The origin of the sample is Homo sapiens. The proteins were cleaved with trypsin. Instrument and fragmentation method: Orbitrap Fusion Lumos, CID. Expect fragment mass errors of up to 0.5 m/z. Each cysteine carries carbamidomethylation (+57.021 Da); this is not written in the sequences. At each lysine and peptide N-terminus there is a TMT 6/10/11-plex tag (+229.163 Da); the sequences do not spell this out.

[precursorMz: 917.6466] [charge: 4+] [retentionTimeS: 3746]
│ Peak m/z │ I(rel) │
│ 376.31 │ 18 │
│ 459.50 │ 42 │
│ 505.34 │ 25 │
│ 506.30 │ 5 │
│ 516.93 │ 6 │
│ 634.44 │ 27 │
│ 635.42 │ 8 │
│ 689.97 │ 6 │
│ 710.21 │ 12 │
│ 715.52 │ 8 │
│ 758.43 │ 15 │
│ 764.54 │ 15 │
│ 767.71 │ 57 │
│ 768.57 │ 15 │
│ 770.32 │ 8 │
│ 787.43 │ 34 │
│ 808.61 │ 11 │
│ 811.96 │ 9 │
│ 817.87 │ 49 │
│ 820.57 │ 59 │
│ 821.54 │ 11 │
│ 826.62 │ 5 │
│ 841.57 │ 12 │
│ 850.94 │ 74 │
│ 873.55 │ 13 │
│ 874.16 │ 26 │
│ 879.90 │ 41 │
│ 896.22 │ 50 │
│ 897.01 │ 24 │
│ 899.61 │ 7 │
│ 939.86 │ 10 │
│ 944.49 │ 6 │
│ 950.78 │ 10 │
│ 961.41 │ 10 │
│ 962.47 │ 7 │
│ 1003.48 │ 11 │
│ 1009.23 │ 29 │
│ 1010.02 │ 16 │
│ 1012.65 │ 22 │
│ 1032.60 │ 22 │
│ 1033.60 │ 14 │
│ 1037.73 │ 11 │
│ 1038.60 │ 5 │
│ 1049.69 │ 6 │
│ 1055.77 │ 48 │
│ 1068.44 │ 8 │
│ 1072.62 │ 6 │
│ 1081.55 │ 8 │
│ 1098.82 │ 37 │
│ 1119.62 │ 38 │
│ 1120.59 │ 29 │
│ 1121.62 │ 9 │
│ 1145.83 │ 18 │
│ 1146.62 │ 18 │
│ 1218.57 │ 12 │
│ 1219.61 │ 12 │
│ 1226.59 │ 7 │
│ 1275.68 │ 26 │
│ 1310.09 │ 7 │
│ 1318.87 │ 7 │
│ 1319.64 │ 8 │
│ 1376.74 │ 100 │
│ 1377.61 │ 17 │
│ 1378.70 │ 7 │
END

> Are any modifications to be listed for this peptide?
No, nothing to report.

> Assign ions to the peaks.
y1 +K at 376.31 | y2 +E at 505.34 | y3 +E at 634.44 | y5^2+ +PW at 459.50 | y6 +D at 1032.60 | y6^2+ at 516.93 | y7 +S at 1119.62 | y8 +V at 1218.57 | y9^2+ +C at 689.97 | y12^2+ +GSE at 826.62 | y14^2+ +PE at 939.86 | b10^2+ at 710.21 | b11^2+ +D at 767.71 | b13^2+ +PC at 896.22 | b14^2+ +P at 944.49 | b15^2+ +E at 1009.23 | b16^2+ +G at 1037.73 | b18^2+ +SE at 1145.83 | y5-H2O at 899.61 | a8 at 1146.62 | y4 or b5 at 820.57 | y2 13C at 506.30 | y3 13C at 635.42 | y6 13C at 1033.60 | y7 13C at 1120.59

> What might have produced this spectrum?
CPPVHHGCEDDPCPEGSECVSDPWEEK 99%

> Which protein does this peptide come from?
Protocadherin Fat 1 (FAT1, Q14517), residues 3787 to 3813.

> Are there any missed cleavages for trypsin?
No missed cleavages.

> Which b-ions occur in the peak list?
b10, b11, b13, b14, b15, b16 and b18.